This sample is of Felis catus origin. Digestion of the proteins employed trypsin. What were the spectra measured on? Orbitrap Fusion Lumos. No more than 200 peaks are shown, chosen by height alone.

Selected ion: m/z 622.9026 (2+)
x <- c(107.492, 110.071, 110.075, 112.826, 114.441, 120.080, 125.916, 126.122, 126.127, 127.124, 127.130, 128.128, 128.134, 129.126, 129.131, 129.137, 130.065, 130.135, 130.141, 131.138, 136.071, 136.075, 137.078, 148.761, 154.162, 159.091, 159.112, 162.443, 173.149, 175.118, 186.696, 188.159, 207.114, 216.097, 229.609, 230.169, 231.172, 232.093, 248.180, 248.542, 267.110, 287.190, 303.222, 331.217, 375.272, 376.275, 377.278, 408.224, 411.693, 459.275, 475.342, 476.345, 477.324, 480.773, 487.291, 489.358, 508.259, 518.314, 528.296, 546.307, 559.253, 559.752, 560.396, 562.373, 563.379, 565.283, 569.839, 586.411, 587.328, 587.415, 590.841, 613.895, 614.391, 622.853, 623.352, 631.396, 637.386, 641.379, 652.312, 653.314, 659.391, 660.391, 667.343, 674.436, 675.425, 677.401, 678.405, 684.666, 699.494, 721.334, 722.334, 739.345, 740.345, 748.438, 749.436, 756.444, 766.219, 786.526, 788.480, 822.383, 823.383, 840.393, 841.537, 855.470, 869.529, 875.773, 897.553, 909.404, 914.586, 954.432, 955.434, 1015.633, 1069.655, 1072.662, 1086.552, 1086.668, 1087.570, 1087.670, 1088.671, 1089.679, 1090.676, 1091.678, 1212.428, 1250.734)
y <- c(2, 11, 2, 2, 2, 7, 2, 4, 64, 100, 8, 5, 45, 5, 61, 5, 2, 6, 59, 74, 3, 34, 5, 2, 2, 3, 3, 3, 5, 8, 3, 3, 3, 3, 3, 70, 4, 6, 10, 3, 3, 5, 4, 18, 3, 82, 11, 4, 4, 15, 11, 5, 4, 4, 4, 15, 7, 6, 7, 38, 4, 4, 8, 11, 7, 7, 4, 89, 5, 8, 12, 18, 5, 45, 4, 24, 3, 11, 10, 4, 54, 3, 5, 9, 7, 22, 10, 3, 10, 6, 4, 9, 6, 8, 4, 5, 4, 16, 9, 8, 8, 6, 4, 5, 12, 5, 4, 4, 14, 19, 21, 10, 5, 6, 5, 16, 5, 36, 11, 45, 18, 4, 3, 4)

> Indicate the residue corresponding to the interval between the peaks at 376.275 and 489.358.
Observed difference: 113.083. Matching residue: leucine or isoleucine (L/I). Residue mass: 113.084.

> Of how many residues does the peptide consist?
It contains 7 residues.

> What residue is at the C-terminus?
That is lysine (K).

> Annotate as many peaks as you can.
376.275 (y1 +K(tmt)), 489.358 (y2 +I), 586.411 (y3 +P), 699.494 (y4 +L), 786.526 (y5 +S), 914.586 (y6 +Q), 331.217 (b1 +(tmt)-T), 459.275 (b2 +Q), 546.307 (b3 +S), 659.391 (b4 +L), 756.444 (b5 +P), 869.529 (b6 +I), 897.553 (y6-NH3), 528.296 (b3-H2O), 641.379 (b4-H2O), 303.222 (a1), 518.314 (a3), 631.396 (a4), 841.537 (a6), 613.895 (precursor-H2O(2+)), 216.097 (QS internal), 230.169 (cleaved tag), 126.122 (tag reporter), 126.127 (tag reporter), 127.124 (tag reporter), 127.130 (tag reporter), 128.128 (tag reporter), 128.134 (tag reporter), 129.126 (tag reporter), 129.131 (tag reporter), 129.137 (tag reporter), 130.135 (tag reporter), 130.141 (tag reporter), 131.138 (tag reporter), 231.172 (cleaved tag+i), 377.278 (y1+i), 587.415 (y3+i), 614.391 (precursor-H2O(2+)+i), 660.391 (b4+i)

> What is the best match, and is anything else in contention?
(tmt)-TQSLPIK(tmt) - 0.99

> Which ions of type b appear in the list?
b1, b2, b3, b4, b5 and b6.

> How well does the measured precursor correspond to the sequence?
The m/z should be 622.9026 in theory, so the error is +0.1 ppm.